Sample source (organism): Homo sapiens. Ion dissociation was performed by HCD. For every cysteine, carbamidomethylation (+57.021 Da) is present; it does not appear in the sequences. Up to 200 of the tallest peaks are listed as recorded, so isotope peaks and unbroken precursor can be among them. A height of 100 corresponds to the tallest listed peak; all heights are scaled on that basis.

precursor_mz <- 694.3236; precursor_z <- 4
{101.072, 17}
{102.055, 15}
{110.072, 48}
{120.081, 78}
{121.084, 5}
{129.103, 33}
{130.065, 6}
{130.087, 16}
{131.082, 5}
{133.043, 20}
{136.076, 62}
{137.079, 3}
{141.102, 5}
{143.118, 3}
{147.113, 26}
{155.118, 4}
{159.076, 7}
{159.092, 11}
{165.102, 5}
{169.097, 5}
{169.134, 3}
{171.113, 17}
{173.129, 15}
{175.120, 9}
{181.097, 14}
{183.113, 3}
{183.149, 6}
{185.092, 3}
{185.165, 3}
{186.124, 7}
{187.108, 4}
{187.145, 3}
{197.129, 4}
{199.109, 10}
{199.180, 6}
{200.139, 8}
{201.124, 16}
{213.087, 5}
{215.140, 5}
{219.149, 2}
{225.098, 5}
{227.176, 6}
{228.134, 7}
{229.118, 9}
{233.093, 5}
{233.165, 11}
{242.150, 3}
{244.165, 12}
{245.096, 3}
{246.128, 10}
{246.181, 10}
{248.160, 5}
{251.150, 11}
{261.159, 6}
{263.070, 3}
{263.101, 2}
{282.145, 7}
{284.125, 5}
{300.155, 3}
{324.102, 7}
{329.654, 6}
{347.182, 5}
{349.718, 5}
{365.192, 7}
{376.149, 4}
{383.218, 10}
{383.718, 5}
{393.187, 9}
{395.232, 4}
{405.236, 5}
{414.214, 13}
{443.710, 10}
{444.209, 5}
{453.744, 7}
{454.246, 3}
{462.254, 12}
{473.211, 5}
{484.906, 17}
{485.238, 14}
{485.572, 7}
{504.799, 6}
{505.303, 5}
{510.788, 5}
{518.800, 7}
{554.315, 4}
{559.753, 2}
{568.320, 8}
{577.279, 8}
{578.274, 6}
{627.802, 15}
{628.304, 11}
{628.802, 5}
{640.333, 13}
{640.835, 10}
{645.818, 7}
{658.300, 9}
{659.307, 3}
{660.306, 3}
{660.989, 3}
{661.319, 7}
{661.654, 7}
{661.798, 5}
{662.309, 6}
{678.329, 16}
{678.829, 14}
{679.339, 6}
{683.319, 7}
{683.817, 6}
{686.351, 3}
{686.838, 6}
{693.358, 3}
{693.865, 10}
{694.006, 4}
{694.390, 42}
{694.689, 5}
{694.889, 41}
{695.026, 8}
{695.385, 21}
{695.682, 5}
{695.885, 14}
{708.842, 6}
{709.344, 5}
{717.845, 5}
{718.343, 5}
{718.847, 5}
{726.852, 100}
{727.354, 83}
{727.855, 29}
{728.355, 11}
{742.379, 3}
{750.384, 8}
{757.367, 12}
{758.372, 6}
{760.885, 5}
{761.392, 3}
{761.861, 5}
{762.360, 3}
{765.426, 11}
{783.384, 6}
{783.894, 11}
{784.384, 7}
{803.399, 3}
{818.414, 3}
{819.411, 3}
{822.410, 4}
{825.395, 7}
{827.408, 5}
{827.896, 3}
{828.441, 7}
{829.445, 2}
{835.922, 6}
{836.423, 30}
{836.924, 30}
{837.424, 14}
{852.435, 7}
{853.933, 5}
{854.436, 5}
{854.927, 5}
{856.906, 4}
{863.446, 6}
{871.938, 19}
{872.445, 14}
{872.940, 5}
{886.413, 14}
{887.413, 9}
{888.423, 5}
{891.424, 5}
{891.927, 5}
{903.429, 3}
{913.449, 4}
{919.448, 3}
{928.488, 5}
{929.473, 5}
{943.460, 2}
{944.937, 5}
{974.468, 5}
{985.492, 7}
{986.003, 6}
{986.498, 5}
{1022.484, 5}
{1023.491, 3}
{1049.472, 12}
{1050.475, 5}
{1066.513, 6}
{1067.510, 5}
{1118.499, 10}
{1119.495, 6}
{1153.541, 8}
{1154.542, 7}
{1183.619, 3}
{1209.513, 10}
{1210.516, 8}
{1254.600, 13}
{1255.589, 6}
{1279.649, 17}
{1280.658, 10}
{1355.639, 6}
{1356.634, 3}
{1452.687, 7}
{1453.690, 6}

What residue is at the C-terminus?
Lysine (K).

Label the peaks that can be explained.
147.113 y1 +K, 248.160 y2 +T, 395.232 y3 +F, 765.426 y6 +VRD, 383.218 y6++, 1066.513 y9 +GED, 1153.541 y10 +S, 577.279 y10++, 1254.600 y11 +T, 627.802 y11++, 1355.639 y12 +T, 678.329 y12++, 1452.687 y13 +P, 726.852 y13++, 484.906 y13+++, 783.384 y14++ +I, 944.937 y16++ +YC, 251.150 b2 +LH, 414.214 b3 +Y, 658.300 b5 +PM[Oxidation], 329.654 b5++, 757.367 b6 +V, 886.413 b7 +E, 443.710 b7++, 1049.472 b8 +Y, 1209.513 b9 +C, 661.798 b10++ +I, 129.103 y1-H2O, 130.087 y1-NH3, 717.845 y13-H2O++, 822.410 b7-CH4SO, 171.113 int. PT-CO, 181.097 int. PT-H2O, 199.109 int. PT, 201.124 int. VE-CO, 229.118 int. VE, 245.096 int. PM[Oxidation], 263.101 int. DF, 282.145 int. PTT-H2O, 300.155 int. PTT, 324.102 int. YC, 444.209 int. PTTSG, 102.055 imm. E, 110.072 imm. H, 120.081 imm. F, 133.043 imm. C(cam), 136.076 imm. Y, 121.084 imm. F 13C, 137.079 imm. Y 13C, 383.718 y6++ 13C, 485.238 y13+++ 13C, 485.572 y13+++ 13C2, 628.304 y11++ 13C, 628.802 y11++ 13C2, 659.307 b5 13C, 678.829 y12++ 13C, 718.343 y13-H2O++ 13C, 718.847 y13-H2O++ 13C2, 727.354 y13++ 13C, 727.855 y13++ 13C2, 728.355 y13++ 13C3, 758.372 b6 13C, 887.413 b7 13C, 888.423 b7 13C2, 1050.475 b8 13C, 1067.510 y9 13C, 1154.542 y10 13C, 1210.516 b9 13C, 1356.634 y12 13C, 1453.690 y13 13C

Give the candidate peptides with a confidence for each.
LHYPM[Oxidation]VEYCIPTTSGEDVRDFTK
Probability: 99%

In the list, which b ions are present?
b2, b3, b5, b6, b7, b8, b9 and b10.

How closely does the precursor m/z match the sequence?
The calculated m/z comes out at 694.3255, for an error of -2.7 ppm.